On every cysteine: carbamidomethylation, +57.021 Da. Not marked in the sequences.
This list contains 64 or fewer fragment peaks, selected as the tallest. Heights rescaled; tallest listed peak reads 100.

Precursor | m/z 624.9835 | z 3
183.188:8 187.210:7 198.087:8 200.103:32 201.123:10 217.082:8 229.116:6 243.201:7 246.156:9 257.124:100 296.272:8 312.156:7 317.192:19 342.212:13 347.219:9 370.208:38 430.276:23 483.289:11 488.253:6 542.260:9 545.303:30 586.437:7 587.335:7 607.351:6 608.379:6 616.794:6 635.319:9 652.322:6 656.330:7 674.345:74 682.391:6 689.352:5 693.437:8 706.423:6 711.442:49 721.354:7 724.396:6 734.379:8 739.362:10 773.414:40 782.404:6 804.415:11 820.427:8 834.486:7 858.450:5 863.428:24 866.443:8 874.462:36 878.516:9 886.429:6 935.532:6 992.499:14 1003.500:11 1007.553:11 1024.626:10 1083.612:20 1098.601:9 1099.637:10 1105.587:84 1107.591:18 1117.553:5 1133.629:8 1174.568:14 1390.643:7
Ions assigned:
246.156: y2
317.192: y3
430.276: y4
545.303: y5
674.345: y6
773.414: y7
874.462: y8
1003.500: y9
1117.553: y10
1174.568: y11
1390.643: y13
200.103: b2
257.124: b3
370.208: b4
483.289: b5
656.330: y6-H2O
342.212: a4
201.123: int IS
217.082: int SE
229.116: int VE
Candidate: (+43.01)-GVGIISEGNETVEDIAAR (confidence 99%)
Mods: carbamylation on the N-terminus
Formula: C77H129N23O31
Calculated mass: 1871.9225 Da
Precursor error: +3.3 ppm
Matched intensity: 50%
Cleavages seen: 14 of 17
Precursor neutral mass: 1871.929 Da
Order not shown by the fragments: G1-V2, S6-E7, A17-R18

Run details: Organism: Homo sapiens. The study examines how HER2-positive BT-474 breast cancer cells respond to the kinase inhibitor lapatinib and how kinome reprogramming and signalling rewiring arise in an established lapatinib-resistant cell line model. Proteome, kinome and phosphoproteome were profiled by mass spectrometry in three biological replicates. Conditions of this sample: strain: BT-474; material: cultured breast cancer cells; extract: full proteome, hydrophilic strong anion exchange fractionation; fraction: 15. Digest: trypsin. The fragmentation method was HCD.